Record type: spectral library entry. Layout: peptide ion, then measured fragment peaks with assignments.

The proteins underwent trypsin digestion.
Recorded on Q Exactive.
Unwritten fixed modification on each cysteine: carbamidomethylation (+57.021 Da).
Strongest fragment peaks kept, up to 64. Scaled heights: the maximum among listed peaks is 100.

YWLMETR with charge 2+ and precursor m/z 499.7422
70.066 36
72.082 22
72.790 2
74.061 5 imm(T)
80.654 2
84.045 9 imm(E-H2O)
84.082 10
85.040 6
86.097 70 imm(L/I)
100.747 2
101.072 4
102.055 5 imm(E)
104.053 5 imm(M)
110.072 6
112.087 5 imm(R-NH3)
113.071 2
113.735 2
115.087 4
116.071 2
119.050 2
120.081 62
129.102 12
130.065 8
130.086 2
132.081 11
136.076 100 imm(Y)
141.102 2
147.113 4
148.549 2
158.093 6 y1-NH3
159.092 23 imm(W)
169.134 2
170.060 2
175.119 21 y1
177.102 22
185.165 2
187.087 12
187.144 2
191.082 76
203.947 8
203.954 9
203.958 2
203.968 3
203.972 4
203.976 3
205.097 2
217.082 2
217.137 5
251.068 5
259.140 5 y2-NH3
272.176 2
276.167 33 y2
277.134 4
322.155 38 a2
322.187 5
327.167 2
350.150 22 b2
368.204 2
405.209 8 y3
536.250 27 y4
632.307 4 y5-NH3
649.334 85 y5
824.414 2
835.414 10 y6
Match probability: 99%

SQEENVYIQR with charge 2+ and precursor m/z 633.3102
89.869 13
100.749 12
100.753 14
102.055 19 imm(E)
105.066 100
113.736 11
113.740 14
129.102 14
136.076 22 imm(Y)
148.553 17
163.325 13
175.119 24 y1
200.221 10
216.098 62 b2
222.099 13
231.098 15
238.364 11
241.082 13
243.134 15
243.402 11
244.165 86
293.162 12
303.178 14 y2
324.808 12
355.125 13
388.828 13
399.697 14
403.288 15
416.262 18 y3
422.706 14
442.386 12
544.773 14
577.277 16
579.325 56 y4
581.590 17
599.016 12
678.393 17 y5
732.664 13
733.639 11
782.344 11
793.441 19
921.477 17 y7
1050.518 48 y8
1051.523 54 y8 isotope
1068.808 13
Match probability: 99%

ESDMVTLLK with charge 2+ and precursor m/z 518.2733
72.082 25 imm(V)
84.045 28 imm(E-H2O)
84.082 27 imm(K-NH3)
86.097 50 imm(L/I)
88.040 49 imm(D)
102.056 45 a1
104.053 37 imm(M)
110.072 7
115.087 4
120.081 18
126.055 25
129.103 35 y1-H2O
130.087 40 y1-NH3
136.076 13
147.113 79 y1
154.050 4
171.077 48
175.072 4
175.119 4
181.061 15
183.113 4 int. VT-H2O
187.144 9 int. TL-CO
189.087 20 a2
199.072 27 b2-H2O
199.181 8
201.124 9 int. VT
203.122 7 int. MV-CO
204.122 12
204.133 4
215.139 35 int. TL
217.083 7 b2
219.080 18 int. DM-CO
231.116 5 int. MV
242.186 9 y2-H2O
247.075 11 int. DM
260.197 63 y2
268.093 4
296.088 11
296.197 22 int. VTL-H2O
299.062 9
314.098 30 b3-H2O
314.154 6 int. MVT-H2O
314.208 11 int. VTL
328.223 8 int. TLL
332.109 6 b3
332.164 6 int. MVT
351.130 5
369.141 70
373.281 25 y3
427.128 6
427.238 5
427.291 4 int. VTLL
429.180 7
445.139 16 b4-H2O
447.191 6 int. DMVT
474.329 100 y4
516.212 5
542.265 7
573.398 71 y5
627.245 12
645.256 6 b6-H2O
704.439 23 y6
819.465 18 y7
906.498 7 y8
Match probability: 99%

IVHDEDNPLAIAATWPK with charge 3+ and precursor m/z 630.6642
130.087 14 y1-NH3
136.076 50
143.118 9
147.113 28 y1
148.564 8
157.134 10 int. LA-CO
159.092 36 imm(W)
166.289 6
171.077 7
173.129 37
175.119 8
180.585 6
183.150 30 int. PL-CO
185.129 9 int. LA
185.165 8 a2
187.144 47
197.129 26
201.124 12
207.113 7 y3-NH3++
211.144 6 int. PL
221.092 6
237.134 7 int. VH
240.650 8
244.166 58 y2
255.270 7
263.871 6
272.818 6
278.187 7
293.114 10
297.087 6
339.203 9
347.144 6
350.220 7 b3
362.354 6
366.045 7
430.244 12 y3
430.338 7
464.176 7
478.580 8
504.975 6
542.070 7
602.330 13 y5
673.368 26 y6
677.645 7
690.367 6
709.317 9 b6
717.323 10
769.481 7
786.451 25 y7
823.359 100 b7
857.489 27 y8
1310.277 7
1317.693 7
1358.059 7
1381.182 6
1501.516 7
1570.617 8
1587.742 7
1621.207 9
1858.839 8
Match probability: 99%